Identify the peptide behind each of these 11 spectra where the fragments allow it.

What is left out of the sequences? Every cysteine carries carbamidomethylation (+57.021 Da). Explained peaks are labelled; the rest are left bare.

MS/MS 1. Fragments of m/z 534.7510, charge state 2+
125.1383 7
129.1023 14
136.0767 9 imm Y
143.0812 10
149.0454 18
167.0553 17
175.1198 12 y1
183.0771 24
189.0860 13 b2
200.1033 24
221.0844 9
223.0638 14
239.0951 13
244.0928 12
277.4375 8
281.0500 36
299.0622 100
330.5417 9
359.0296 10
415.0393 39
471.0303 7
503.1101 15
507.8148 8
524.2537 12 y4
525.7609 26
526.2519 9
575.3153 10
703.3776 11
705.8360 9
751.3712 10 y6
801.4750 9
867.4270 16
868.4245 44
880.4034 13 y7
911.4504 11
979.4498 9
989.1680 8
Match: TSENIDYAR
Estimated confidence: fairly confident
Could also be: none
Molecular formula: C44H69N13O18; Calculated monoisotopic mass: 1067.4884 Da; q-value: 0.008; Measured neutral mass: 1067.487 Da

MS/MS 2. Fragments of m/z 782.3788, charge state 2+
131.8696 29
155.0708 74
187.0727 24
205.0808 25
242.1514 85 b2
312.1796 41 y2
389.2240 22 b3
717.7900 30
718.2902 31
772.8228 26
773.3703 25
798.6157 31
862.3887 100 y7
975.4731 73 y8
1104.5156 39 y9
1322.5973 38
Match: LQFAEIGTYNDHR
Estimated confidence: confident
Could also be: none
Molecular formula: C69H102N20O22; Calculated monoisotopic mass: 1562.7478 Da; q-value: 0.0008; Measured neutral mass: 1562.743 Da

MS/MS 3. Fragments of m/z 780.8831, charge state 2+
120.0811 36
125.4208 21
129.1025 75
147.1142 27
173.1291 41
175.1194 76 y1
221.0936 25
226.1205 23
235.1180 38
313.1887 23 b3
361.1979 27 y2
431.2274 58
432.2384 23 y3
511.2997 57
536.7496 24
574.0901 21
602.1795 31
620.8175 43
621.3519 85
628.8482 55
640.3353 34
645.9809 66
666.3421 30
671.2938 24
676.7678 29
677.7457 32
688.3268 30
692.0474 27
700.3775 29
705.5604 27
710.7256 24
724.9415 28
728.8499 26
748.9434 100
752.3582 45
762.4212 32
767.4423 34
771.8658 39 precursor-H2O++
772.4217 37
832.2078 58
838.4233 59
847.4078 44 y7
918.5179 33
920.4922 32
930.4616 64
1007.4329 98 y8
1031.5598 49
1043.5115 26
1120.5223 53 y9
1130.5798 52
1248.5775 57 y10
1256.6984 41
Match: IAQQLCSAEQAWR
Estimated confidence: confident
Could also be: none
Molecular formula: C66H105N21O21S; Calculated monoisotopic mass: 1559.7515 Da; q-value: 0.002; Measured neutral mass: 1559.752 Da

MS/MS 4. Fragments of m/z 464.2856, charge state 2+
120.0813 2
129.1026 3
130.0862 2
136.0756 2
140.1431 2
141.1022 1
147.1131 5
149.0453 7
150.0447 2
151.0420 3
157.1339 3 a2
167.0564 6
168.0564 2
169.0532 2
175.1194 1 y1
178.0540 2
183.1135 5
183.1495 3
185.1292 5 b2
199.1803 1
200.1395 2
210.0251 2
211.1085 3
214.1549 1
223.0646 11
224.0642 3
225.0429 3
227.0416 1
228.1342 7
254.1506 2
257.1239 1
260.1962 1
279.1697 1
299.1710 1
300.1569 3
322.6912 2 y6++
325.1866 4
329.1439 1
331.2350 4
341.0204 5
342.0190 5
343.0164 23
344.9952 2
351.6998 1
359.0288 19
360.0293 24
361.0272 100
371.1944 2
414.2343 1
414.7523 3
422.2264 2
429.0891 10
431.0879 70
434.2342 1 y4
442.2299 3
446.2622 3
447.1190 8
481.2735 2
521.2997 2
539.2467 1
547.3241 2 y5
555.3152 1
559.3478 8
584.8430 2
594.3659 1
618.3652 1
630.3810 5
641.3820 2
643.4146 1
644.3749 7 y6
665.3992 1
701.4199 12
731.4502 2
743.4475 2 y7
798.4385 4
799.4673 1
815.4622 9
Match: ALVPISATR
Estimated confidence: fairly confident
Could also be: none
Molecular formula: C41H74N12O12; Calculated monoisotopic mass: 926.5549 Da; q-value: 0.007; Measured neutral mass: 926.557 Da

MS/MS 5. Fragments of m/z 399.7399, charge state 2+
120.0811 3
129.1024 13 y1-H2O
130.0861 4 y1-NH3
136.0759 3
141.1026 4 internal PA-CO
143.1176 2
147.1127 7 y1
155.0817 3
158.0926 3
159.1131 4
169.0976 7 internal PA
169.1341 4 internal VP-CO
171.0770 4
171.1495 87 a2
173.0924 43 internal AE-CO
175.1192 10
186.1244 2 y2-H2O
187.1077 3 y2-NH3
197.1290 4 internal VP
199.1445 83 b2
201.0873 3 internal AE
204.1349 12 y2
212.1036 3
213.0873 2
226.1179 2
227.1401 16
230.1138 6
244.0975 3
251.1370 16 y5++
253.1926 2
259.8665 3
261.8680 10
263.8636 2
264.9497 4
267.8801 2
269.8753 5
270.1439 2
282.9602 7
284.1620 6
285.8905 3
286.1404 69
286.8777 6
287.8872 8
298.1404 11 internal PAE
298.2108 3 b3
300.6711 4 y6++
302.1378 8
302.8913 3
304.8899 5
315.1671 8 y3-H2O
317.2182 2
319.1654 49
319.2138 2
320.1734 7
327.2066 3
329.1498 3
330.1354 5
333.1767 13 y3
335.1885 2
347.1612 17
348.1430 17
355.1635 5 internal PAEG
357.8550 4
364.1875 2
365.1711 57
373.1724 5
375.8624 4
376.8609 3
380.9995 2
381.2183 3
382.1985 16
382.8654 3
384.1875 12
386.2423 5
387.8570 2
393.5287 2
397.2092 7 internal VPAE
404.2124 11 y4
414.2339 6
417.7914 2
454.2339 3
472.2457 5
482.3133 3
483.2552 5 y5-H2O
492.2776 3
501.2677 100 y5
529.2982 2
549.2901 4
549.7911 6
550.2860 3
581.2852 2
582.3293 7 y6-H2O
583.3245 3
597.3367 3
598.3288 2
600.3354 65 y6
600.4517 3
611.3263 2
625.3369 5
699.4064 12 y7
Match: VVVPAEGK
Estimated confidence: confident
Could also be: none
Molecular formula: C36H63N9O11; Calculated monoisotopic mass: 797.4647 Da; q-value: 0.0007; Measured neutral mass: 797.465 Da

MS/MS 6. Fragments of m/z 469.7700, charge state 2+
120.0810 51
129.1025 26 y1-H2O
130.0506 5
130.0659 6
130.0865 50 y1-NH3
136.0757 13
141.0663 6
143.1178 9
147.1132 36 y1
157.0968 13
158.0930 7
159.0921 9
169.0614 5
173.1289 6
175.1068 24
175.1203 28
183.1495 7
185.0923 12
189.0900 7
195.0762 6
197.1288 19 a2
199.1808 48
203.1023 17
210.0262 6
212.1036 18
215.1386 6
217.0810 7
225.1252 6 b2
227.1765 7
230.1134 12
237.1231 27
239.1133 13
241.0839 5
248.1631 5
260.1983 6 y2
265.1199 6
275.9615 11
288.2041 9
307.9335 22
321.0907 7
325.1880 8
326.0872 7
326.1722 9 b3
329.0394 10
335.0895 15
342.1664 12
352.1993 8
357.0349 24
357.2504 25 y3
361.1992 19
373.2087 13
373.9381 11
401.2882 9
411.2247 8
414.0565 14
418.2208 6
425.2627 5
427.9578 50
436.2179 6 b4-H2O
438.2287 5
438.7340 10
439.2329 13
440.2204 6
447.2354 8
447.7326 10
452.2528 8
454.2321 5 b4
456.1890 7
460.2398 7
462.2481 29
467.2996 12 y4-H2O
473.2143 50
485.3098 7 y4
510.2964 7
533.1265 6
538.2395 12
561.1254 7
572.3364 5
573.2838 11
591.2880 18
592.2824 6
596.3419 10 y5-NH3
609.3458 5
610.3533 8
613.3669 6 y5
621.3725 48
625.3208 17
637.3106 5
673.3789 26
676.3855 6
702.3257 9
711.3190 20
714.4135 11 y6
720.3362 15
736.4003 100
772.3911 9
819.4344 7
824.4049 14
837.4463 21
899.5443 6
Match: [-17.0265]-QLTQQPIK
Estimated confidence: fairly confident
Could also be: none
Molecular formula: C42H71N11O13; Calculated monoisotopic mass: 937.5233 Da; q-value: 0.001; Measured neutral mass: 937.525 Da

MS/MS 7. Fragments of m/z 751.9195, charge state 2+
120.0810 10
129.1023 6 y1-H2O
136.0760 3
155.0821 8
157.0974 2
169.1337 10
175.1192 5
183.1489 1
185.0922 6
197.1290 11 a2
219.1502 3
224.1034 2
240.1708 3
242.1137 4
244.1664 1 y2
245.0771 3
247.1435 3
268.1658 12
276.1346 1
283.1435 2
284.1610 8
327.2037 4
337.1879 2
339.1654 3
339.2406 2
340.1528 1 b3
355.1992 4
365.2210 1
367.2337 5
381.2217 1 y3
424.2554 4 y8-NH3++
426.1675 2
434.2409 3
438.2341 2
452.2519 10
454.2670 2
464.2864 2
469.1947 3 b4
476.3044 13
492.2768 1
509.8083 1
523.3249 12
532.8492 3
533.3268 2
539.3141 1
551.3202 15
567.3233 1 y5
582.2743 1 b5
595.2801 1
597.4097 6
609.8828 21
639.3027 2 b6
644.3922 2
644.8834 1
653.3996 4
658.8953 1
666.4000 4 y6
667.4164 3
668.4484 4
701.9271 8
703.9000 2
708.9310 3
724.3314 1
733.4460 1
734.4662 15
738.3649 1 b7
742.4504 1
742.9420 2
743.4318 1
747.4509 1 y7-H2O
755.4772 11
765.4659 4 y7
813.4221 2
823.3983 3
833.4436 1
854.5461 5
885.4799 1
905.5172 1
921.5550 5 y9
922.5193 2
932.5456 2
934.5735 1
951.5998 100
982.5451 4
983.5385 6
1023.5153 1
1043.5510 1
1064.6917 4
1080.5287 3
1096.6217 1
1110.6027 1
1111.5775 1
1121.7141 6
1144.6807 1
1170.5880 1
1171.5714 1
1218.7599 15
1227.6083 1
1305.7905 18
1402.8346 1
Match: [-17.0265]-QLDELGVVVVSHPK
Estimated confidence: fairly confident
Could also be: none
Molecular formula: C68H111N17O21; Calculated monoisotopic mass: 1501.8140 Da; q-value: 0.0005; Measured neutral mass: 1501.824 Da

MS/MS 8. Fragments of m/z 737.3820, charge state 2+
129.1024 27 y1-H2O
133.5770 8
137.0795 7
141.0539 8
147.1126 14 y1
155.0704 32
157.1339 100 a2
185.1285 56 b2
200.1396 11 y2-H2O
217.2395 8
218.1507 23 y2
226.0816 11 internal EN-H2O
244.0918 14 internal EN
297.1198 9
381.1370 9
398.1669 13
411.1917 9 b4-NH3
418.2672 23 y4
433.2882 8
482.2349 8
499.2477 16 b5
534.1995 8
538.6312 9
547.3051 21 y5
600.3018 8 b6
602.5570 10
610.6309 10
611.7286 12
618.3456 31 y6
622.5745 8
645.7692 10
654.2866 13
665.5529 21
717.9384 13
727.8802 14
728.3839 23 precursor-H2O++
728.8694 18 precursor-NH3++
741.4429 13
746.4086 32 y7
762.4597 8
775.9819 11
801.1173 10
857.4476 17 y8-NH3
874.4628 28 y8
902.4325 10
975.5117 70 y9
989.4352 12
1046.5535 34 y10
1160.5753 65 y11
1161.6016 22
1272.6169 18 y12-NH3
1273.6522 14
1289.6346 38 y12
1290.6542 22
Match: AIENATQQAESLAK
Estimated confidence: confident
Could also be: none
Molecular formula: C61H104N18O24; Calculated monoisotopic mass: 1472.7471 Da; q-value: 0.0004; Measured neutral mass: 1472.749 Da

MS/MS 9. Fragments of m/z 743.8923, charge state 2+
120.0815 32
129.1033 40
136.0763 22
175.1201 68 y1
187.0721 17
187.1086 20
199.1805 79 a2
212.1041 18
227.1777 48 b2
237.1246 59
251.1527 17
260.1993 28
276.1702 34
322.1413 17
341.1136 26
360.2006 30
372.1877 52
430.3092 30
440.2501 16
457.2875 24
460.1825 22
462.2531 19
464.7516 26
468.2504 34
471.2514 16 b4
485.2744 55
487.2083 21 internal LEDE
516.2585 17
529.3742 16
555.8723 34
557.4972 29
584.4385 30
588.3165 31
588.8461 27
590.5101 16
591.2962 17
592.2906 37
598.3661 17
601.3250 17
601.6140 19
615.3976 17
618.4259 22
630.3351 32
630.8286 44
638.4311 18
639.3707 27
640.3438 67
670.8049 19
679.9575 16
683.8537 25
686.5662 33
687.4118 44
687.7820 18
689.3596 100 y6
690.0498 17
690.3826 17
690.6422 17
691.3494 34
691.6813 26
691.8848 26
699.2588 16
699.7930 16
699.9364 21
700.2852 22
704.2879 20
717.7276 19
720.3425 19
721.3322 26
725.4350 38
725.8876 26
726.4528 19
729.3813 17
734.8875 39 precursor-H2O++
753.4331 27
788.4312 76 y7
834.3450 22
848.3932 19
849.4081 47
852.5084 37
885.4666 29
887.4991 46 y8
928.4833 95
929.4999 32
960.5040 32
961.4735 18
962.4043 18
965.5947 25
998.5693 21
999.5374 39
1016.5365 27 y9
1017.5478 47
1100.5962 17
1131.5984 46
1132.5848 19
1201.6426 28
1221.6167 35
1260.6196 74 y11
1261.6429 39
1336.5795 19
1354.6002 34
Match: ILEDEVVGEEAKR
Estimated confidence: confident
Could also be: none
Molecular formula: C63H107N17O24; Calculated monoisotopic mass: 1485.7675 Da; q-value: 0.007; Measured neutral mass: 1485.770 Da

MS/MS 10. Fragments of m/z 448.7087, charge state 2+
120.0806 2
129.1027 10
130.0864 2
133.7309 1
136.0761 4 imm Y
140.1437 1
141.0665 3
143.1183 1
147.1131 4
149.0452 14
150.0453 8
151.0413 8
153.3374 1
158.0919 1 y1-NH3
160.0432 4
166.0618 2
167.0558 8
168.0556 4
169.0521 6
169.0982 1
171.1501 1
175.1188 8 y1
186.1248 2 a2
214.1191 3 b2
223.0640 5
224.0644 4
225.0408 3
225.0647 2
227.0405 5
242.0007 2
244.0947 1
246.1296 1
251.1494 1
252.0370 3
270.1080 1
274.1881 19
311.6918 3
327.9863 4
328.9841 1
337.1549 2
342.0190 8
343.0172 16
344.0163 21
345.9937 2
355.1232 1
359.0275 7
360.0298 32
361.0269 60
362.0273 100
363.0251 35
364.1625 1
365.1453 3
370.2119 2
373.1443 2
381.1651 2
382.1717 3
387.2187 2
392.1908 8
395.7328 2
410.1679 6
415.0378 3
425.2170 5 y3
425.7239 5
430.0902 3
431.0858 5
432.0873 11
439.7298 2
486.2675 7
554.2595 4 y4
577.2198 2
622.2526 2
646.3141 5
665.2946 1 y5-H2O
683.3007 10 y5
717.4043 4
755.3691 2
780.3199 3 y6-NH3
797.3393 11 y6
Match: VNEESYR
Estimated confidence: fairly confident
Could also be: none
Molecular formula: C37H57N11O15; Calculated monoisotopic mass: 895.4036 Da; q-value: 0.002; Measured neutral mass: 895.403 Da

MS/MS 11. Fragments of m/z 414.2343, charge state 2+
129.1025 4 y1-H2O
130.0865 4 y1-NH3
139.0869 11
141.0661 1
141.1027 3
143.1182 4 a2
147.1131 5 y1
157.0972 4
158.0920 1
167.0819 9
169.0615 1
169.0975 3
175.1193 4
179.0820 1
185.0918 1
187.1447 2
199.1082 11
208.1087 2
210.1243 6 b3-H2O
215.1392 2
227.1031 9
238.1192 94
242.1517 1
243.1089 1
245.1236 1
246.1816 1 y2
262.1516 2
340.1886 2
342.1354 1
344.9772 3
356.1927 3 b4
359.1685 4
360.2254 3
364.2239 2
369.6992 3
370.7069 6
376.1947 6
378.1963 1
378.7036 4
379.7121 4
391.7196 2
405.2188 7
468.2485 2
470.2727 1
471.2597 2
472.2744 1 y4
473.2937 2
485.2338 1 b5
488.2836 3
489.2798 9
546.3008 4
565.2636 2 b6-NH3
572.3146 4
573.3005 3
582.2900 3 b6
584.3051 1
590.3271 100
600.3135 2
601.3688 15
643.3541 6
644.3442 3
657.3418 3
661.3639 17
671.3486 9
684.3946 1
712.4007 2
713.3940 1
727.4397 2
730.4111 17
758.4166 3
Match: AVGQEPVK
Estimated confidence: leaning
Could also be: none
Measured neutral mass: 826.454 Da

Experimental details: The digest was prepared with trypsin. Data were collected with HCD fragmentation on LTQ Orbitrap Elite.